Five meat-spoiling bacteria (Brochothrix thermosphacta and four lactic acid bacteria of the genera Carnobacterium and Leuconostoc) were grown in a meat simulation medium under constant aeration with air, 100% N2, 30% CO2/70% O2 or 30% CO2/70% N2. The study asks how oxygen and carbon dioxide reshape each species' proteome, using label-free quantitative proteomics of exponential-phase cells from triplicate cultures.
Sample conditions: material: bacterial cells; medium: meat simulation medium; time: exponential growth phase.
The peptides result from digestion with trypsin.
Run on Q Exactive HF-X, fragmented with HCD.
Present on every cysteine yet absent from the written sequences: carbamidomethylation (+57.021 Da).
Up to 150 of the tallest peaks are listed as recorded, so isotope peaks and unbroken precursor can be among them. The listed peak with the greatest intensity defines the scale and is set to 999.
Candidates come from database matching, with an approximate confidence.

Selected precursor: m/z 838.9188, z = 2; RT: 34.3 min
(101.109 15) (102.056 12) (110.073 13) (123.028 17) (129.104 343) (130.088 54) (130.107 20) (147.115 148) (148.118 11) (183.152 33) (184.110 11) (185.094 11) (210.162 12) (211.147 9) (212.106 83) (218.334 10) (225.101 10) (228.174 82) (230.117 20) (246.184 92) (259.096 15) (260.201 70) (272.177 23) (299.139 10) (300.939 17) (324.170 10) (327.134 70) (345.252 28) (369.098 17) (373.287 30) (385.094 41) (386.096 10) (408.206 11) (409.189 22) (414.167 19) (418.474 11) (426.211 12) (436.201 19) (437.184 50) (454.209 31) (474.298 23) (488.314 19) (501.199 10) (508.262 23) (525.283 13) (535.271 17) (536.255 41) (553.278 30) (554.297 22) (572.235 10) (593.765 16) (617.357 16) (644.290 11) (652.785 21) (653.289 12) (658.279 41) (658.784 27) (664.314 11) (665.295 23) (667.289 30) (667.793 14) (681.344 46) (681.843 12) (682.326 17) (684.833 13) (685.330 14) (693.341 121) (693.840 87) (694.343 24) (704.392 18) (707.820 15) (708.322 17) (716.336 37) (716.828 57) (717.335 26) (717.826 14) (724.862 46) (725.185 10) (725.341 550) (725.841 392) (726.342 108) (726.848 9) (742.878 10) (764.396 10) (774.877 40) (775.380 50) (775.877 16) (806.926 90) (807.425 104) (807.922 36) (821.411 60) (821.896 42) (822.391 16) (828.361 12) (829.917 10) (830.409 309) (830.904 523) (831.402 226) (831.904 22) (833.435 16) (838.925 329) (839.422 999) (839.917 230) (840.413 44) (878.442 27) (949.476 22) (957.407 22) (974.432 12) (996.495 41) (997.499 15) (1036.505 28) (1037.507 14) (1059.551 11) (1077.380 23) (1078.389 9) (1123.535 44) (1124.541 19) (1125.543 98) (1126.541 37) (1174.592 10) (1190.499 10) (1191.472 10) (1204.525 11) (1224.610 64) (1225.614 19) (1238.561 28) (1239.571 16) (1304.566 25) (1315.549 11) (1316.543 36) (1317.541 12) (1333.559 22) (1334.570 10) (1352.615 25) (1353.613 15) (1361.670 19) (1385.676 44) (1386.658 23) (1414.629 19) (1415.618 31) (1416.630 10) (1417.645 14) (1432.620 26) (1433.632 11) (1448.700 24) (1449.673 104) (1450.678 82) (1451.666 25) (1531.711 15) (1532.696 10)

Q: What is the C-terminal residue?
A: K = lysine.

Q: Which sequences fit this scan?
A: {"KVPNDSSANM[Oxidation]EDILK": 0.90}

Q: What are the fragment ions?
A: 101.109 [a1+] | 102.056 [immonium E] | 129.104 [y1-H2O+] | 130.088 [y1-NH3+] | 130.107 [y1-H2O+ M+1] | 147.115 [y1+] | 148.118 [y1+ M+1] | 210.162 [b2-H2O+] | 211.147 [b2-NH3+] | 228.174 [b2+] | 260.201 [y2+] | 327.134 [internal PND] | 373.287 [y3+] | 414.167 [internal PNDS] | 488.314 [y4+] | 501.199 [internal PNDSS] | 553.278 [y10-H2O++] | 554.297 [b5+] | 572.235 [internal PNDSSA] | 617.357 [y5+] | 652.785 [b12++] | 653.289 [b12++ M+1] | 693.341 [y13-CH4SO++] | 693.840 [y13-CH4SO++ M+1] | 694.343 [y13-CH4SO++ M+2] | 716.336 [y13-H2O++] | 716.828 [y13-NH3++] | 717.335 [y13-NH3++ M+1] | 725.341 [y13++] | 725.841 [y13++ M+1] | 726.342 [y13++ M+2] | 726.848 [y13++ M+3] | 742.878 [y14-CH4SO++] | 764.396 [y6+] | 774.877 [y14++] | 775.380 [y14++ M+1] | 775.877 [y14++ M+2] | 806.926 [prec-CH4SO++] | 807.425 [prec-CH4SO++ M+1] | 807.922 [prec-CH4SO++ M+2] | 829.917 [prec-H2O++] | 830.409 [prec-NH3++] | 830.904 [prec-NH3++ M+1] | 831.402 [prec-NH3++ M+2] | 831.904 [prec-NH3++ M+3] | 838.925 [prec++] | 878.442 [y7+] | 949.476 [y8+] | 996.495 [b10-CH4SO+] | 997.499 [b10-CH4SO+ M+1] | 1036.505 [y9+] | 1037.507 [y9+ M+1] | 1059.551 [y10-CH4SO+] | 1123.535 [y10+] | 1124.541 [y10+ M+1] | 1238.561 [y11+] | 1239.571 [y11+ M+1] | 1304.566 [b12+] | 1352.615 [y12+] | 1353.613 [y12+ M+1] | 1385.676 [y13-CH4SO+] | 1417.645 [b13+] | 1449.673 [y13+] | 1450.678 [y13+ M+1] | 1531.711 [y14-NH3+]

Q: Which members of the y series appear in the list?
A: y1, y2, y3, y4, y5, y6, y7, y8, y9, y10, y11, y12, y13 and y14.

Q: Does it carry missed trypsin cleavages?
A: The missed-cleavage count is 1, with no cut after K1.

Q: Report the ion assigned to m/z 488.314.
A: It is y4+ at m/z 488.314: the last 4 residues (DILK), charge 1+.